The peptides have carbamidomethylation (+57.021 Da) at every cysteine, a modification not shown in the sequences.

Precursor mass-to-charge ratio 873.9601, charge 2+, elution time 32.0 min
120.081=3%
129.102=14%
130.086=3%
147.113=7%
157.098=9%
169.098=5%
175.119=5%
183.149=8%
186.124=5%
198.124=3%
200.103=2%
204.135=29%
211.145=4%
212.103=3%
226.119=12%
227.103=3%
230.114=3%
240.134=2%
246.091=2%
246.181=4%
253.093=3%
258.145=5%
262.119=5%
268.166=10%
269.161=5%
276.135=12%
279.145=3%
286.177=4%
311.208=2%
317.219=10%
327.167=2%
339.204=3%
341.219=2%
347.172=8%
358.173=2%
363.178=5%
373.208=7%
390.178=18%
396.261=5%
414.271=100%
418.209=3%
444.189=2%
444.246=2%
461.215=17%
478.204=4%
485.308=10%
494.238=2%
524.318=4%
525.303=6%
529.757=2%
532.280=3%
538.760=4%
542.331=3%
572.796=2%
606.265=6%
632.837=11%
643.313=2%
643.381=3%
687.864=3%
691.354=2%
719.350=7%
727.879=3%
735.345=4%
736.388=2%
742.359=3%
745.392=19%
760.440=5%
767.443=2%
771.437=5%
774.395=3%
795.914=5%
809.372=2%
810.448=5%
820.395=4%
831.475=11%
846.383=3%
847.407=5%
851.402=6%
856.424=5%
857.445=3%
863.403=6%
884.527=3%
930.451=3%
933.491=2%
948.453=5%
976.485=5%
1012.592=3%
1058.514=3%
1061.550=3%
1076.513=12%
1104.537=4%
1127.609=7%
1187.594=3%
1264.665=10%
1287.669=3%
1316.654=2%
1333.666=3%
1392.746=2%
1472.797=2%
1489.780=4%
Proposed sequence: [Carbamyl]-LTPQHDQIQTQPLGK (almost certain)
Molecular formula: C75H123N23O25
Theoretical neutral mass: 1745.9060 Da
Mass error: -0.2 ppm
Bonds covered: 13 of 14
Protein match: mRNA-decapping enzyme 1A (DCP1A, Q9NPI6)
Species: Homo sapiens
Precursor neutral mass: 1745.906 Da
Fragment annotation: y4 (414.271), y2 (204.135), y13(2+) (745.392), a1 (129.102), PQ internal (226.119), y11(2+) (632.837), y3 (317.219), y11 (1264.665), PLG internal (268.166), b1 (157.098), PL-28 internal (183.149), PQHDQI internal (719.350), y1 (147.113), y10 (1127.609), b7 (863.403), PQHDQ internal (606.265), y5-17 (525.303), PQH internal (363.178), y14(2+) (795.914), y4-18 (396.261), b8 (976.485), y2-18 (186.124), y7 (771.437), b2 (258.145), y13 (1489.780), PL internal (211.145), b9 (1104.537), b6 (735.345), PQHD internal (478.204), b10-18 (1187.594), y1-17 (130.086), y6 (643.381), QT internal (230.114), QT-18 internal (212.103), y8 (884.527), QPL internal (339.204), y12-18(2+) (687.864), y5 (542.331), HD internal (253.093), PQ-28 internal (198.124), b7-17 (846.383), b2-18 (240.134), HDQI internal (494.238), y13-18(2+) (736.388), QTQ internal (358.173), TPQ internal (327.167)

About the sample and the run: The sample was taken from Homo sapiens. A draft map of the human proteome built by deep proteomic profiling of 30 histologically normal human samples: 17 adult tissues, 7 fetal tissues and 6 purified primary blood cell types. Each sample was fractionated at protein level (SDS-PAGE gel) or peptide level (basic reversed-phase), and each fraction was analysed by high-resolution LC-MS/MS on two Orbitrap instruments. Conditions of this sample: clinical group: histologically normal; time: adult; material: monocytes; extract: basic reversed-phase peptide fractionation; method: basic reversed-phase fractionation, LTQ Orbitrap Elite; fraction: 02. Protease for the digest: trypsin. Fragmentation was done with HCD.